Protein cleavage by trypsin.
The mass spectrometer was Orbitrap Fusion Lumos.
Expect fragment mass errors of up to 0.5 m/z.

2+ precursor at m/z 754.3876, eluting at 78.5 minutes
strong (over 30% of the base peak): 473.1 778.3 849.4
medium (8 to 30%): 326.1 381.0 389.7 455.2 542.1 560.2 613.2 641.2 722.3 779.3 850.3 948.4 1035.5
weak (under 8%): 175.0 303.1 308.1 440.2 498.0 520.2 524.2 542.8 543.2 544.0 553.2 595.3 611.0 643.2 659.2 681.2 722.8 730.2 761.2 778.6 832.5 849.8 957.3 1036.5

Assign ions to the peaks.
[(175.0, "y1"), (303.1, "y2"), (440.2, "y3"), (553.2, "y4"), (681.2, "y6"), (778.3, "y7"), (389.7, "y7 2+"), (849.4, "y8"), (948.4, "y9"), (1035.5, "y10"), (326.1, "b3"), (473.1, "b4"), (560.2, "b5"), (659.2, "b6"), (730.2, "b7"), (832.5, "y8-NH3"), (308.1, "b3-H2O"), (455.2, "b4-H2O"), (542.1, "b5-H2O"), (641.2, "b6-H2O"), (1036.5, "y10 M+1")]

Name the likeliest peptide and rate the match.
1) [-17.0265]-QTLM[+15.9949]SVAPGALHQR (confidence 99%)

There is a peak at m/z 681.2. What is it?
m/z 681.2 = y6; the last 6 residues (GALHQR), charge 1+.